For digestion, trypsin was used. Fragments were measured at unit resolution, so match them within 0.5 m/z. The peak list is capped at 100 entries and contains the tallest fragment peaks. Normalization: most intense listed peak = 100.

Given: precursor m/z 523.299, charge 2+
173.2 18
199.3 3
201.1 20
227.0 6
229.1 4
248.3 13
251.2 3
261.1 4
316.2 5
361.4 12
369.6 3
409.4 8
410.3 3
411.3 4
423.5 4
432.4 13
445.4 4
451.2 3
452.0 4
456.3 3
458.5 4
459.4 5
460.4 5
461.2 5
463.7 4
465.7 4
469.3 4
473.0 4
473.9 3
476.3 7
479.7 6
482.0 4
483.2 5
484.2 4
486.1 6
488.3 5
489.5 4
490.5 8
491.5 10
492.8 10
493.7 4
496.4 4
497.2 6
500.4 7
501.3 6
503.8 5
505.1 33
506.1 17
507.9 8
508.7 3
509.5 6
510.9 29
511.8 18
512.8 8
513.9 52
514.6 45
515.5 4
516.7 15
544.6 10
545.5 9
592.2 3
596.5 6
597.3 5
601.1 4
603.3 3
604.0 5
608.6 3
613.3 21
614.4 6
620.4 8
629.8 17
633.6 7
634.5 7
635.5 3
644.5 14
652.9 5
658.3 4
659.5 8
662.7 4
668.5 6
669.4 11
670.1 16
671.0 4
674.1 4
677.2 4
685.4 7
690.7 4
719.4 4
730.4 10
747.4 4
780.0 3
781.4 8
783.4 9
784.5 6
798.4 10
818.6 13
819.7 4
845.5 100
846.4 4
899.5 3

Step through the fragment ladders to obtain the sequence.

Precursor: m/z 523.299; charge: 2+; neutral mass: 1044.583 Da.

y series (read from the C-terminus; start 19.018, water plus a proton):
y2 248.3: +229.3 = maybe D + N, or K/Q + T; order not shown
y3 361.4: +113.1 = L/I
y4 432.4: +71.0 = A
y6 659.5: +227.1 = maybe A + R, or K/Q + V, or L/I + N; order not shown
y7 730.4: +70.9 = A
y8 845.5: +115.1 = D
The last y ion falls 200.1 short of MH+, which corresponds to maybe A + E, or C + P, or L/I + S, or T + V; order not shown

b ions, from the N-terminus, starting at a proton (1.007):
b2 201.1: +200.1 = maybe A + E, or C + P, or L/I + S, or T + V; order not shown
b3 316.2: +115.1 = D
b(n) 685.4: +369.2 = a gap, left open
b(n) 798.4: +113.0 = L/I
b(n) 899.5: +101.1 = T
The gap from the last b ion to the whole peptide (MH+, less water) is 128.1, which corresponds to K/Q

That gives [gap 200.1]DA[gap 227.1]ALT(K/Q); these steps do not settle the rest. Read L as L or I.

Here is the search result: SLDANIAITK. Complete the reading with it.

200.1 = SL (calculated 200.116)
227.1 = NI (calculated 227.127)
Calculated mass 1044.582 Da; observed 1044.583 Da.

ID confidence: near certain, 99%
Peaks accounted for: 173.2 (a2+), 201.1 (b2+), 248.3 (y2+), 316.2 (b3+), 361.4 (y3+), 432.4 (y4+), 483.2 (b5-H2O+), 513.9 (precursor-H2O++), 659.5 (y6+), 685.4 (b7+), 730.4 (y7+), 781.4 (b8-NH3+), 798.4 (b8+), 845.5 (y8+), 846.4 (y8+ 13C), 899.5 (b9+)